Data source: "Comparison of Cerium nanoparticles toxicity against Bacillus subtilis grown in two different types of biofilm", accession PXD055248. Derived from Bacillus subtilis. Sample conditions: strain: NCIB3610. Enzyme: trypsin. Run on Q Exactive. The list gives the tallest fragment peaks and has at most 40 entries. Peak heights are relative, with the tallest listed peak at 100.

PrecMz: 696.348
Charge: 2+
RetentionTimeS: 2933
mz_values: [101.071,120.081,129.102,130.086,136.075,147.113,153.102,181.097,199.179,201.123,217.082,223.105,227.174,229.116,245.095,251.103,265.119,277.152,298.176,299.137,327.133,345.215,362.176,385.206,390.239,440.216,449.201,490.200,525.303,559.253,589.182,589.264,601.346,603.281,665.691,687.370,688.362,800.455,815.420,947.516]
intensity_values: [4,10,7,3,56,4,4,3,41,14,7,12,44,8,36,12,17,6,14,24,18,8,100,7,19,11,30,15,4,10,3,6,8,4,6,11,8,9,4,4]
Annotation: 265.12 (y2), 362.18 (y3), 449.20 (y4), 227.17 (b2), 390.24 (b3), 815.42 (b6), 201.12 (y2-CH4SO), 298.18 (y3-CH4SO), 385.21 (y4-CH4SO), 559.25 (y5-H2O), 199.18 (a2), 245.10 (int(PM(+15.99))), 277.15 (int(LY)), 299.14 (int(YY-CO)), 327.13 (int(YY)), 440.22 (int(LYY)), 589.26 (int(YYYV)), 603.28 (int(LYYY)), 101.07 (imm. Q), 136.08 (imm. Y)
Peptide matches:
* LLYYYVQSPM(+15.99)V [0.99]
Modified residues: oxidation on M10
Theoretical neutral mass: 1390.6843 Da
Bonds covered: 6 of 10
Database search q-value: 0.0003
Species: Bacillus subtilis
Observed mass: 1390.681 Da
Order taken from the database: Y4-V6, M10-V11